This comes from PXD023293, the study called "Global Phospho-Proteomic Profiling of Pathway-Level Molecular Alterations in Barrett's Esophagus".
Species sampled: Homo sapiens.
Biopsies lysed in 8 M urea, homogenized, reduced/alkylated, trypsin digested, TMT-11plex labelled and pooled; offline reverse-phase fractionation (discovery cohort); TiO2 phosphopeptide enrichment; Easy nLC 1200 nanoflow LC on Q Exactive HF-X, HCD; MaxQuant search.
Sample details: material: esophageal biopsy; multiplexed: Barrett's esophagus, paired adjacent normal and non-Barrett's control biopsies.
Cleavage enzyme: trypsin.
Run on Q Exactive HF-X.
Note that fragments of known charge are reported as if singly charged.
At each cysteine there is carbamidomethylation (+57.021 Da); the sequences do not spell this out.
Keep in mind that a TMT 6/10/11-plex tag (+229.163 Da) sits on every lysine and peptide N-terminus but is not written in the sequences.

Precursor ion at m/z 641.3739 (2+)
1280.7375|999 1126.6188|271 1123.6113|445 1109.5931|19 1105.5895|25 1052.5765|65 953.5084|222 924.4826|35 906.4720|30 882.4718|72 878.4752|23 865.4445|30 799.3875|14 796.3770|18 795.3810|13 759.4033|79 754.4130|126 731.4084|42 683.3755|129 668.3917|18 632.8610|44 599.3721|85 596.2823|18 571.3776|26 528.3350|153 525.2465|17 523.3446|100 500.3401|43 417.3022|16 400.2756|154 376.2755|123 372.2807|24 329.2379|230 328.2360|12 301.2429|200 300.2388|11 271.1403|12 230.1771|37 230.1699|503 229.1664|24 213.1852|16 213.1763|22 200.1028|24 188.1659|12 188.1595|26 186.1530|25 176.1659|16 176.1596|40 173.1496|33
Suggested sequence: VAQACFK
Confidence in the match: high
Modified residues: only the fixed ones; Error: +1.2 ppm; Protein match: Cornulin (CRNN, Q9UBG3); Taxon: Homo sapiens; Observed mass: 1280.733 Da; Stretches of unproven order: none
Fragment matches: 230.1699 (intact tag); 329.2379 (b1); 953.5084 (y6); 301.2429 (a1); 400.2756 (b2); 528.3350 (b3); 683.3755 (y3); 754.4130 (y4); 376.2755 (y1); 523.3446 (y2); 599.3721 (b4); 759.4033 (b5); 882.4718 (y5); 632.8610 (precursor-NH3++); 500.3401 (a3); 731.4084 (a5); 906.4720 (b6); 865.4445 (y5-NH3); 571.3776 (a4); 372.2807 (a2); 878.4752 (a6); 271.1403 (int(AQA))